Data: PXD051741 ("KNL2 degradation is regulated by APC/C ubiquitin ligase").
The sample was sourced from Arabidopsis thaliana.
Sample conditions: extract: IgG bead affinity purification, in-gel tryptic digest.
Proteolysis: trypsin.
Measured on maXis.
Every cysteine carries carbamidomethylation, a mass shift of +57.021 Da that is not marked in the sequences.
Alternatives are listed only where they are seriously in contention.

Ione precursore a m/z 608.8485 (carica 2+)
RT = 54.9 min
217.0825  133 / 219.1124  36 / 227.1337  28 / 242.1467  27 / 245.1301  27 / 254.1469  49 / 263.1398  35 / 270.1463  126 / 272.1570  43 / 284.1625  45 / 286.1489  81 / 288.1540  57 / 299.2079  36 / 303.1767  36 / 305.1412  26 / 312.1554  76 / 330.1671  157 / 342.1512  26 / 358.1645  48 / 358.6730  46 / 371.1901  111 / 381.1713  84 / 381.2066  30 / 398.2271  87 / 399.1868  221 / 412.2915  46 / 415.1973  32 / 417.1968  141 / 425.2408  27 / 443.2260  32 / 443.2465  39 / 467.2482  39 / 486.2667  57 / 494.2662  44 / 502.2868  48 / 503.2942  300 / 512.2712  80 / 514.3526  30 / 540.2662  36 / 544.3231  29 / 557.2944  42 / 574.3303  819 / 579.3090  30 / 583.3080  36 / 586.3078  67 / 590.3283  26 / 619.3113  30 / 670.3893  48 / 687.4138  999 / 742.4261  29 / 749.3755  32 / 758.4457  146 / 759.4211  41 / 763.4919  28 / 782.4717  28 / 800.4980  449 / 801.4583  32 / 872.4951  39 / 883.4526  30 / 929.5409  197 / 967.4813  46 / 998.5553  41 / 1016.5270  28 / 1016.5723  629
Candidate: SLSEIIASIQR
Chance of being right: 0.99
Runners-up: none close
Calculated mass: 1215.6823 Da | Precursor mass error: +0.1 ppm | Matched intensity: 72% | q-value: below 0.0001 | Neutral mass: 1215.682 Da
Marked peaks: 217.0825 internal SE | 270.1463 b3-H2O+ | 286.1489 y2-NH3+ | 288.1540 b3+ | 303.1767 y2+ | 312.1554 internal LSE-H2O | 330.1671 internal LSE | 399.1868 b4-H2O+ | 417.1968 b4+ | 443.2465 internal LSEI | 486.2667 y4-NH3+ | 503.2942 y4+ | 512.2712 b5-H2O+ | 574.3303 y5+ | 670.3893 y6-NH3+ | 687.4138 y6+ | 800.4980 y7+ | 929.5409 y8+ | 998.5553 y9-H2O+ | 1016.5723 y9+